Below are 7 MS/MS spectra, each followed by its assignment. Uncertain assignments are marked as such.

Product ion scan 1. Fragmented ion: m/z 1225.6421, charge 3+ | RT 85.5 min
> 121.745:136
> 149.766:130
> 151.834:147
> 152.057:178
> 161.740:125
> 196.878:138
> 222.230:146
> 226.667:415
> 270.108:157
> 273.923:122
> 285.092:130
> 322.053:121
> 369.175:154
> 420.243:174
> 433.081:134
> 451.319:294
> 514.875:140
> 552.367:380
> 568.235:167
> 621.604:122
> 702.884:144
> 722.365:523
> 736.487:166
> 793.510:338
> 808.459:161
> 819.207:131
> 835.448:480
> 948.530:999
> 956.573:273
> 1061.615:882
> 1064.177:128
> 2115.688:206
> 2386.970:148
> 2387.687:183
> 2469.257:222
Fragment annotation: 451.319: y1+; 552.367: y2+; 736.487: y4+; 793.510: y5+; 956.573: y6+; 420.243: b1+; 722.365: b4+; 835.448: b5+; 948.530: b6+; 1061.615: b7+; 270.108: internal-PGD; 369.175: internal-PGDV; 568.235: internal-PSNPGD
ID: [TMTpro]-DSNTILLPSNPGDVTSMVAQAM[Oxidation]GVYGALTK[TMTpro]
Match probability: 0.60
Also possible: [TMTpro]-DSNTILLPSNPGDVTSM[Oxidation]VAQAMGVYGALTK[TMTpro] [0.30]

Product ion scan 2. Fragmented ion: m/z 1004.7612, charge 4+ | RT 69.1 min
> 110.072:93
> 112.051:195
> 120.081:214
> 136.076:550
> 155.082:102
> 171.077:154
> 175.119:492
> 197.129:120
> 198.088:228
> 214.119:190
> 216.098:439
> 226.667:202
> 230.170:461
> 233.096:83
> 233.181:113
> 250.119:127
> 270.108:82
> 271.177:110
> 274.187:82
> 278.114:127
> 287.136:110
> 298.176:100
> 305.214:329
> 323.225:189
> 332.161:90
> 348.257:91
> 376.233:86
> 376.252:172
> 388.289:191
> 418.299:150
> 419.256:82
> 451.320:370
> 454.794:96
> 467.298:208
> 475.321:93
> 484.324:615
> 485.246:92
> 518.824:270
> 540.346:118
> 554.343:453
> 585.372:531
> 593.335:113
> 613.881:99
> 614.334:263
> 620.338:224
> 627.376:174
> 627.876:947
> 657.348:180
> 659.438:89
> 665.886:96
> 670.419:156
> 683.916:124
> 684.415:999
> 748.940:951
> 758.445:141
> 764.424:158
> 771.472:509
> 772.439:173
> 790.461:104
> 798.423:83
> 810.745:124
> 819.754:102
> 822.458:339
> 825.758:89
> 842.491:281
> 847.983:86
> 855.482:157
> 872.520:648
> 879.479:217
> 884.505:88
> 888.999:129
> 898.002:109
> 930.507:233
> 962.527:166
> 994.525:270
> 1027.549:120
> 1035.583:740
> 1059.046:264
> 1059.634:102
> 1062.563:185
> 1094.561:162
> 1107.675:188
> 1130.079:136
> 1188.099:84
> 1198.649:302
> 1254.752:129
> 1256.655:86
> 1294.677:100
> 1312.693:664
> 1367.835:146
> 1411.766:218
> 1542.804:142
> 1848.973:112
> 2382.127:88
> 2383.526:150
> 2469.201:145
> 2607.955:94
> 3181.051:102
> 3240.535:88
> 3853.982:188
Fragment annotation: 175.119: y1+; 484.324: y4+; 585.372: y5+; 771.472: y7+; 872.520: y8+; 1035.583: y9+; 1198.649: y10+; 1312.693: y11+; 1411.766: y12+; 1542.804: y13+; 454.794: b3++; 518.824: b4++; 1107.675: b5+; 554.343: b5++; 1254.752: b6+; 627.876: b6++; 1367.835: b7+; 684.415: b7++; 748.940: b8++; 822.458: b9++; 879.479: b10++; 994.525: b12++; 1059.046: b13++; 1094.561: b14++; 1130.079: b15++; 271.177: y2-NH3+; 467.298: y4-NH3+; 1294.677: y11-H2O+; 197.129: internal-PV; 198.088: internal-NT-H2O; 214.119: internal-VN; 216.098: internal-NT; 233.096: internal-TM; 250.119: internal-NY-CO; 278.114: internal-NY; 287.136: internal-ANT; 298.176: internal-VTP; 332.161: internal-TMV; 120.081: imm. F; 136.076: imm. Y; 305.214: whole tag
ID: [TMTpro]-GK[TMTpro]NQAFIEM[Oxidation]NTEEAANTMVNYYTSVTPVLR
Match probability: 0.99
Calculated mass: 4015.0316 Da; Intensity explained: 62%; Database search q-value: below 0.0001

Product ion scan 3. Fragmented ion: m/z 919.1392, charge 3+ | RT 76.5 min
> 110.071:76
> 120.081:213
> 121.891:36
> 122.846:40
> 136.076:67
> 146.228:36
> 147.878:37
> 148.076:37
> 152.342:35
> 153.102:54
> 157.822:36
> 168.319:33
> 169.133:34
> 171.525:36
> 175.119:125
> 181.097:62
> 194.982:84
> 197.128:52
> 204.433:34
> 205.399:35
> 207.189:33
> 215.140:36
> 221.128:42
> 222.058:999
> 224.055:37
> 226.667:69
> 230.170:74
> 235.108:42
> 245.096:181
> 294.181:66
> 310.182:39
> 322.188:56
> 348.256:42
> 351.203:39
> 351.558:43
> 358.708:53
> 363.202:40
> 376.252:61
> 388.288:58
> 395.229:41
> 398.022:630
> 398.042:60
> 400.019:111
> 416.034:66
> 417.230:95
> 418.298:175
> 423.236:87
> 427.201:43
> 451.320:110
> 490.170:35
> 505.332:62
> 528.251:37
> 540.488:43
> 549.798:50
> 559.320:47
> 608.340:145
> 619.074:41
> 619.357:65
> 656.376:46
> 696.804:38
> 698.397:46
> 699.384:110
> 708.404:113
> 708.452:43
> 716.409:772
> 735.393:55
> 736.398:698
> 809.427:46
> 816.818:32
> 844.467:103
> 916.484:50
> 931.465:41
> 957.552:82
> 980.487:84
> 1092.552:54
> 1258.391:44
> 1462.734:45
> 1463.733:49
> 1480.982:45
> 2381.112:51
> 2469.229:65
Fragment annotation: 175.119: y1+; 322.188: y2+; 423.236: y3+; 619.357: y5+; 310.182: y5++; 716.409: y6+; 358.708: y6++; 844.467: y7+; 957.552: y8+; 1462.734: y12+; 418.298: b1+; 505.332: b2+; 608.340: b3+; 736.398: b4+; 980.487: b6+; 698.397: y6-H2O+; 699.384: y6-NH3+; 916.484: b6-CH4SO+; 708.404: a4+; 294.181: internal-PPV; 395.229: internal-PPVT; 120.081: imm. F; 1463.733: y12+ 13C
ID: [TMTpro]-LSCQPM[Oxidation]LSLDDFQLQPPVTFR
Match probability: 0.99
Calculated mass: 2754.4045 Da; Intensity explained: 42%; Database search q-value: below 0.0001

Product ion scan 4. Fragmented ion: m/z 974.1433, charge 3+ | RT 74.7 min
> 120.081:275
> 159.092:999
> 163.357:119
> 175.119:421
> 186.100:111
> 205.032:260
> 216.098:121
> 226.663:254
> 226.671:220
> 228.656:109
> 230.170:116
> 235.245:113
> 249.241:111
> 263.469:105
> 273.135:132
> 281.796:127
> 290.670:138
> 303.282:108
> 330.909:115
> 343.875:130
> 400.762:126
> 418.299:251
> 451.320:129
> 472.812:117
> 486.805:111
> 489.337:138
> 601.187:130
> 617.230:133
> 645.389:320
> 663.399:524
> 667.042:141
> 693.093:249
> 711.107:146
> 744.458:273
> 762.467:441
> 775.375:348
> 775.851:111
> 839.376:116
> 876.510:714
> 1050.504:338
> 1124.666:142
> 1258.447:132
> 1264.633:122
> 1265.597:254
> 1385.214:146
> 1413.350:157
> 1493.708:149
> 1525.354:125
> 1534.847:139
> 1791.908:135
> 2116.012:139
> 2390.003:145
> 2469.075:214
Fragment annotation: 175.119: y1+; 839.376: y7+; 418.299: b1+; 489.337: b2+; 663.399: b4+; 762.467: b5+; 876.510: b6+; 775.375: y7-CH4SO+; 1050.504: y9-CH4SO+; 1265.597: y11-CH4SO+; 1493.708: y13-CH4SO+; 645.389: b4-H2O+; 744.458: b5-H2O+; 216.098: internal-SQ; 120.081: imm. F; 159.092: imm. W
ID: [TMTpro]-IASSVNWSDVDLSQFQGLM[Oxidation]ESMR
Match probability: 0.65
Also possible: [TMTpro]-IASSVNWSDVDLSQFQGLMESM[Oxidation]R [0.25]

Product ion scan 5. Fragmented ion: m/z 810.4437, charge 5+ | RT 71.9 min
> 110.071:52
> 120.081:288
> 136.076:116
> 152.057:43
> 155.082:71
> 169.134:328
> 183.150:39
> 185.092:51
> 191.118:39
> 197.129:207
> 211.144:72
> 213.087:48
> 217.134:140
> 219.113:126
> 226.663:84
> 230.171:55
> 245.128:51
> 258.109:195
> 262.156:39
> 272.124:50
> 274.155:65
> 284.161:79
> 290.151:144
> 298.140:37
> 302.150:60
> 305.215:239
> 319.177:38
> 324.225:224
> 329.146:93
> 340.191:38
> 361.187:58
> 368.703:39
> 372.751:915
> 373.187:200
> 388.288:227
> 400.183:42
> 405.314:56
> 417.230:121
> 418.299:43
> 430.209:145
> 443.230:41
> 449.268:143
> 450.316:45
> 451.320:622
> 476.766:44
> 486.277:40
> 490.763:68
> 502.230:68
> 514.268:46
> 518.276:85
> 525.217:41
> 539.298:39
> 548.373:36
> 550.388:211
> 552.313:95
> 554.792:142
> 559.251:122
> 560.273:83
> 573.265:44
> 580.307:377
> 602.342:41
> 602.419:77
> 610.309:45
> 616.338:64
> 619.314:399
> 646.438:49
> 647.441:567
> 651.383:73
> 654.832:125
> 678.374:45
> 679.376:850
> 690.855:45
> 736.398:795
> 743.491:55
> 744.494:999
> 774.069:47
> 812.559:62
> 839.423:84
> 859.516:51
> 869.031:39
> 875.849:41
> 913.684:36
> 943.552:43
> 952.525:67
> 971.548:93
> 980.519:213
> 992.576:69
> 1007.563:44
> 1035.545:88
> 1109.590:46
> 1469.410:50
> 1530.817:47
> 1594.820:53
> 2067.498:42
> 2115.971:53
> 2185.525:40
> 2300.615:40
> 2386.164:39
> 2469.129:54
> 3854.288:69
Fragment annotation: 451.320: y1+; 550.388: y2+; 647.441: y3+; 324.225: y3++; 744.494: y4+; 372.751: y4++; 859.516: y5+; 449.268: b2+; 580.307: b3+; 679.376: b4+; 736.398: b5+; 980.519: b7+; 552.313: a3+; 651.383: a4+; 952.525: a7+; 155.082: internal-GP; 169.134: internal-PV-CO; 183.150: internal-LP-CO; 185.092: internal-DP-CO; 191.118: internal-AF-CO; 197.129: internal-PV; 211.144: internal-LP; 213.087: internal-DP; 217.134: internal-PF-CO; 219.113: internal-AF; 245.128: internal-PF; 258.109: internal-QE; 272.124: internal-EAA; 284.161: internal-PVS; 290.151: internal-AAF; 302.150: internal-GPF; 329.146: internal-QEA; 361.187: internal-AAFA; 373.187: internal-PFQ; 400.183: internal-QEAA; 430.209: internal-GPFQ; 502.230: internal-PFQE; 560.273: internal-PVFTD; 573.265: internal-PFQEA; 120.081: imm. F; 305.215: whole tag
ID: [TMTpro]-GSMVGPFQEAAFALPVSGM[Oxidation]DK[TMTpro]PVFTDPPVK[TMTpro]
Match probability: 0.90
Calculated mass: 4047.1671 Da; Intensity explained: 70%; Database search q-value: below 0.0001

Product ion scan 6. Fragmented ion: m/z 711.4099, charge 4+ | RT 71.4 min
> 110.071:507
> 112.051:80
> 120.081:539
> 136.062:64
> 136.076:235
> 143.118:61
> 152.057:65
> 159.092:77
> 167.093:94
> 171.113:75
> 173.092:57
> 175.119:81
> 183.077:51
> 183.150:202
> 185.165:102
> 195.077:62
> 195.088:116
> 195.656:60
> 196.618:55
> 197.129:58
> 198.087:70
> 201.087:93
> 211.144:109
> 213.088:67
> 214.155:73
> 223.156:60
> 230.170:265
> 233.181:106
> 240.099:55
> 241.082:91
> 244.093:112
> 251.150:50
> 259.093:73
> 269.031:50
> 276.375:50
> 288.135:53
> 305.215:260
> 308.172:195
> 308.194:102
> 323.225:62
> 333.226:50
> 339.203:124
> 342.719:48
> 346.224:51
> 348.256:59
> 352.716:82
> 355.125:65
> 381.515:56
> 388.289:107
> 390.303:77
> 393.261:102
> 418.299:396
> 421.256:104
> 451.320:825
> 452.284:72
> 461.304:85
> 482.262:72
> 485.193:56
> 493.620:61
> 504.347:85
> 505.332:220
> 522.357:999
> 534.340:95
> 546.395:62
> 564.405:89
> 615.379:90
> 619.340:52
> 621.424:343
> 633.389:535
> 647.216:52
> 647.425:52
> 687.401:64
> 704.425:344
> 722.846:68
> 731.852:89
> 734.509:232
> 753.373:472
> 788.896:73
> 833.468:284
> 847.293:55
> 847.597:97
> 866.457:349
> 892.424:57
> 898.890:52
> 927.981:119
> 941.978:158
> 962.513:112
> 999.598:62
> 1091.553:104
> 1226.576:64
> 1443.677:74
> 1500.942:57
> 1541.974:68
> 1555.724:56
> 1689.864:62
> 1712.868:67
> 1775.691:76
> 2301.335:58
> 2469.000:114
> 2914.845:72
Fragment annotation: 451.320: y1+; 522.357: y2+; 621.424: y3+; 734.509: y4+; 847.597: y5+; 418.299: b1+; 505.332: b2+; 633.389: b3+; 704.425: b4+; 833.468: b5+; 962.513: b6+; 1091.553: b7+; 941.978: b14++; 504.347: y2-H2O+; 615.379: b3-H2O+; 687.401: b4-NH3+; 390.303: a1+; 143.118: internal-LG-CO; 167.093: internal-GH-CO; 171.113: internal-LG; 173.092: internal-AE-CO; 183.077: internal-AE-H2O; 195.088: internal-GH; 201.087: internal-AE; 223.156: internal-HL-CO; 241.082: internal-EE-H2O; 244.093: internal-DQ; 251.150: internal-HL; 259.093: internal-EE; 308.172: internal-LGH; 421.256: internal-LLGH; 110.071: imm. H; 305.215: whole tag
ID: [TMTpro]-ISQAEEEDQQLLGHLLLVAK[TMTpro]
Match probability: 0.99
Calculated mass: 2841.6097 Da; Intensity explained: 52%; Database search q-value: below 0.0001

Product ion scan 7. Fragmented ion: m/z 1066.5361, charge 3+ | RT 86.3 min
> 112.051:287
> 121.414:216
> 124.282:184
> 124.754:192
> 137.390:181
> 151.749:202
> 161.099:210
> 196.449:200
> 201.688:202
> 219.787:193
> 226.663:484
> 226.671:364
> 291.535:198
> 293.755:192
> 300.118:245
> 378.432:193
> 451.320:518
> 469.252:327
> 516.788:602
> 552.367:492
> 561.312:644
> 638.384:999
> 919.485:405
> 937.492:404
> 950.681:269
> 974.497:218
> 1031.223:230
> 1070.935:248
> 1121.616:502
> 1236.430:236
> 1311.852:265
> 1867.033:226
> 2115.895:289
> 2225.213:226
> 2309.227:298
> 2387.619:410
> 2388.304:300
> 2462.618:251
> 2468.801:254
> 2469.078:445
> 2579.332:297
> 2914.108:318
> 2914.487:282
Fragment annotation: 451.320: y1+; 552.367: y2+; 638.384: b3+; 937.492: b6+; 1121.616: b8+; 919.485: b6-H2O+; 300.118: internal-PDS
ID: [TMTpro]-YGLPDSLAILSEMGEVTDGM[Oxidation]MDTK[TMTpro]
Match probability: 0.30
Also possible: [TMTpro]-YGLPDSLAILSEMGEVTDGMM[Oxidation]DTK[TMTpro] [0.20]; [TMTpro]-YGLPDSLAILSEM[Oxidation]GEVTDGMMDTK[TMTpro] [0.10]; something else [0.40]

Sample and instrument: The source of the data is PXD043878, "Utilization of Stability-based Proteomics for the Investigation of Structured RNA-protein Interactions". In terms of species, the sample is from Homo sapiens. Proteins were subjected to digestion with trypsin. Instrument and fragmentation method: Orbitrap Exploris 480, HCD.